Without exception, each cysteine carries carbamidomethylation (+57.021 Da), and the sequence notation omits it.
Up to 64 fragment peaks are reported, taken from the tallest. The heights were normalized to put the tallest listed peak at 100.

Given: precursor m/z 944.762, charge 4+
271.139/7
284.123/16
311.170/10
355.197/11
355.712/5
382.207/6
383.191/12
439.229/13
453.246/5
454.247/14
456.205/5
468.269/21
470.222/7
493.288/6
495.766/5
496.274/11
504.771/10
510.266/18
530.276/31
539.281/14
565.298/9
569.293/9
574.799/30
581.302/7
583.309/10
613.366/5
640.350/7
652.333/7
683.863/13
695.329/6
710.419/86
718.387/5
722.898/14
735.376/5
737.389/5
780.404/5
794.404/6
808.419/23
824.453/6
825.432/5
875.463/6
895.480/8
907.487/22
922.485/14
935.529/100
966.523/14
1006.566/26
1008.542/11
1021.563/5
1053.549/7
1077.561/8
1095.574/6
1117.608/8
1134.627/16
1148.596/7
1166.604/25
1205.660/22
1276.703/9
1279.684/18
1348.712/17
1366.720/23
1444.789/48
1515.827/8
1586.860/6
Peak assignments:
613.366	y6
710.419	y7 +P
355.712	y7^2
935.529	y9 +PQ
468.269	y9^2
1006.566	y10 +A
1134.627	y11 +Q
1205.660	y12 +A
1276.703	y13 +A
1444.789	y15 +PA
722.898	y15^2
1515.827	y16 +A
1586.860	y17 +A
355.197	b4
569.293	b6 +VD
808.419	b9 +PAA
907.487	b10 +V
1008.542	b11 +T
1095.574	b12 +S
1166.604	b13 +A
1279.684	b14 +L
1366.720	b15 +S
1117.608	y11-NH3
1077.561	b12-H2O
1148.596	b13-H2O
1348.712	b15-H2O
271.139	QAA internal
284.123	DPA internal
311.170	AAPA internal
383.191	VDPA internal
439.229	PAAAQ internal
456.205	PSGVD internal
496.274	PEGVL internal
510.266	PAAAQA internal
583.309	PEGVLS internal
First choice: LPSGVDPAAVTSALSPEGVLSIQAAPAAAQAPQPPQAVAK [secure]
Molecular formula: C167H275N45O54; Calculated mass: 3775.0156 Da; Backbone bonds with an ion: 19 of 39; Organism: Canis lupus

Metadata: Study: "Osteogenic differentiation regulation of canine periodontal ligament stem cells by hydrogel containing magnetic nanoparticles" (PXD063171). This one is from Canis lupus lupus. The proteins underwent trypsin digestion. Acquisition was done on Q Exactive.